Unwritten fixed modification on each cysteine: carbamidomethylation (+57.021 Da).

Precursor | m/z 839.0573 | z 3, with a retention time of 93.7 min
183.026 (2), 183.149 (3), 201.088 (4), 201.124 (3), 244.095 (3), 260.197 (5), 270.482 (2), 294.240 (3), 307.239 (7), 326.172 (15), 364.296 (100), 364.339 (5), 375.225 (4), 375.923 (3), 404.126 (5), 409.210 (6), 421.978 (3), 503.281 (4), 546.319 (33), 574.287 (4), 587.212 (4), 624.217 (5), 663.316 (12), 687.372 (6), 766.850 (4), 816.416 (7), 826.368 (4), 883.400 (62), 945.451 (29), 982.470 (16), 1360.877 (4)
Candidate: PLDTFLEELAENCVGYCGADIK as its M+1 isotope
How sure: 0.90
Modified residues: only the fixed ones | Elemental formula: C109H168N26O38S2 | Monoisotopic mass: 2513.1454 Da | Intensity explained: 52% | From protein: ATPase family AAA domain-containing protein 2 (ATAD2, Q6PL18) | Location: 619-640 | Protein's organism: Homo sapiens | Observed mass: 2514.150 Da (M+1 peak) | Residues whose order the peaks leave open: P1-D3, T4-F5, L9-C13, G18-A19, I21-K22
Explained peaks:
y2: 260.197
y3: 375.225
y5: 503.281
y6: 663.316
y7: 826.368
y8: 883.400
y9: 982.470
b3: 326.172
b5: 574.287
b6: 687.372
b7: 816.416
b8: 945.451
b4-H2O: 409.210
a2: 183.149
internal-AE: 201.088
internal-EN: 244.095
internal-ENC: 404.126

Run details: The sample comes from Homo sapiens. Experimental condition: strain: U2OS; treatment: hydroxyurea; time: 2 h; extract: His10-SUMO-2 conjugate purification (denaturing). Enzyme: trypsin. Note that fragmentation was by HCD.